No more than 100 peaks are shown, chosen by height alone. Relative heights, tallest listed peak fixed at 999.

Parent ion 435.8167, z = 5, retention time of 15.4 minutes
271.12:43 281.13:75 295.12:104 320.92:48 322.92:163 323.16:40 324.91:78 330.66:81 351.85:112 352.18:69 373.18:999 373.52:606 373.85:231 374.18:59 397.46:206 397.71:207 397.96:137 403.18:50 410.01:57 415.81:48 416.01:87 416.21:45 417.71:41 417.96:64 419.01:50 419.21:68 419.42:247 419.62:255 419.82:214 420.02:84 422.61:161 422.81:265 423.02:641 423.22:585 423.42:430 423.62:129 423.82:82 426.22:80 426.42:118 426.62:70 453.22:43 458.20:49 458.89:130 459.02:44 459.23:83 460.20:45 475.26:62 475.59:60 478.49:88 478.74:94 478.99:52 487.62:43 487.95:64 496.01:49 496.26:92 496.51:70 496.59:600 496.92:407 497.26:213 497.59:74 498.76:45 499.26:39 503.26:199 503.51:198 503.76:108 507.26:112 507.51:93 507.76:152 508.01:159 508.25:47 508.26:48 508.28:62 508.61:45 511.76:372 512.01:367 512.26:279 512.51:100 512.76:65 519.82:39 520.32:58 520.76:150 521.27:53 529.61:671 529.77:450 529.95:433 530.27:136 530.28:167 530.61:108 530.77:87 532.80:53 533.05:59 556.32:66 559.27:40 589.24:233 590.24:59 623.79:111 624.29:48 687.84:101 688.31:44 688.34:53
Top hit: MRDGEVIKESKQEHKDVM(+15.99) (99%)
Modifications: oxidation on M18 | Calculated monoisotopic mass: 2174.0460 Da | Intensity explained: 56% | Bonds covered: 9 of 17 | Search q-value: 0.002 | From protein: Glial fibrillary acidic protein (GFAP, P14136) | Residues: 415-432 | Residues the ladder does not order: M1-D3, S10-E13, K15-M18
Annotation: {"271.12": "b(2)-NH3", "295.12": "b(5)^2", "323.16": "y(5)^2", "373.18": "y(9)^3", "373.52": "y(9)^3 M+1", "373.85": "y(9)^3 M+2", "374.18": "y(9)^3 M+3", "403.18": "b(3)", "423.02": "p-CH4SO^5", "423.22": "p-CH4SO^5 M+1", "423.42": "p-CH4SO^5 M+2", "423.62": "p-CH4SO^5 M+3", "458.20": "int RDGE", "458.89": "y(11)^3", "459.23": "y(11)^3 M+1", "460.20": "b(4)", "496.59": "y(12)^3", "496.92": "y(12)^3 M+1", "497.26": "y(12)^3 M+2", "497.59": "y(12)^3 M+3", "508.25": "y(4)", "520.76": "b(9)-H2O^2", "521.27": "b(9)-H2O^2 M+1", "529.61": "y(13)^3", "529.77": "b(9)^2", "529.95": "y(13)^3 M+1", "530.27": "b(9)^2 M+1", "530.28": "y(13)^3 M+2", "530.61": "y(13)^3 M+3", "530.77": "b(9)^2 M+2", "559.27": "y(9)^2", "589.24": "b(5)", "590.24": "b(5) M+1", "623.79": "y(10)^2", "624.29": "y(10)^2 M+1", "687.84": "y(11)^2", "688.31": "b(6)", "688.34": "y(11)^2 M+1"}

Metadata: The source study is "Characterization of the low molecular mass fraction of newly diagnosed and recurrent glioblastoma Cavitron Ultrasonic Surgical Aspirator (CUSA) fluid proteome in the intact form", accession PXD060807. Source organism: Homo sapiens. Recorded for this sample: material: CUSA fluid from tumor core; clinical group: newly diagnosed glioblastoma; extract: <10 kDa filtrate, intact peptides (FASP); pooling: pooled across patients. Digestion enzyme: none used. Measurements were performed with LTQ Orbitrap Elite as the instrument.